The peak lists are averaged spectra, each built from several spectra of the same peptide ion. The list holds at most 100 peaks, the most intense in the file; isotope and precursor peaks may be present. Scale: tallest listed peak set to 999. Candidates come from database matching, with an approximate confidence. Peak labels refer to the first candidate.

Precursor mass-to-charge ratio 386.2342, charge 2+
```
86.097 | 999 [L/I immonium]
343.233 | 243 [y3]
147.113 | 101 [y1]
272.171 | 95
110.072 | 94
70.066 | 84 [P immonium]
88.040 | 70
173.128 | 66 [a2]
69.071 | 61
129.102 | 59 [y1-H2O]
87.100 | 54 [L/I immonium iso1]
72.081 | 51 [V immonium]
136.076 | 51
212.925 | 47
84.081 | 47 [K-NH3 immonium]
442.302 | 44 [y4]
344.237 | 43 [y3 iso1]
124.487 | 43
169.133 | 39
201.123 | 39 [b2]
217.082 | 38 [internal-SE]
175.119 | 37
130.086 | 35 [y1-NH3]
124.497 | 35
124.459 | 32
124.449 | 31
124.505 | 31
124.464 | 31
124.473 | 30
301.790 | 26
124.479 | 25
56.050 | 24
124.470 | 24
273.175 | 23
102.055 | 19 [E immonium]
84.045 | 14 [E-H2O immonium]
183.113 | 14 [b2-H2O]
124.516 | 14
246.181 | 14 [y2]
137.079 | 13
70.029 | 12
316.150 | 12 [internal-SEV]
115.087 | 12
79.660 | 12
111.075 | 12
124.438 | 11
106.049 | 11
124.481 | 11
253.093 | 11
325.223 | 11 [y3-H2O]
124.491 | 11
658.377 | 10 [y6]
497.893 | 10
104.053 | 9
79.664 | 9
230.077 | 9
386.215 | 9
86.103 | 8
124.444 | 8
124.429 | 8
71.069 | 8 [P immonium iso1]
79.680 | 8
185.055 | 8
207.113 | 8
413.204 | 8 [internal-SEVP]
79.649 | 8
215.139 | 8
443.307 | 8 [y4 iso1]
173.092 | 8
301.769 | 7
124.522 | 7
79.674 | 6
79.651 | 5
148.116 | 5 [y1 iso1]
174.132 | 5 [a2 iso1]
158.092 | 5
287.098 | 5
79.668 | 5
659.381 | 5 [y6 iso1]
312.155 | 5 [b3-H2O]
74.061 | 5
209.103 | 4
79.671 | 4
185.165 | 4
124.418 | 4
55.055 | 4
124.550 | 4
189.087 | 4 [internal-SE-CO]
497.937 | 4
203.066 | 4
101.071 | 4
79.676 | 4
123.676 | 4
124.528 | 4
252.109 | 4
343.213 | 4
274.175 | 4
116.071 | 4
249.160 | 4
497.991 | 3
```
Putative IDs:
- ISEVPVK (confident, 99%)
Modifications: none
Chemical formula: C35H62N8O11
Explained intensity: 63%
Cleavages seen: 6 of 6
Protein match: Ribosome rescue factor SmrB (smrB, P0A8B2)
Protein's organism: Escherichia coli
Order not shown by the fragments: none

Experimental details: In terms of species, the sample is from Escherichia coli. The peptide ions were fragmented by HCD.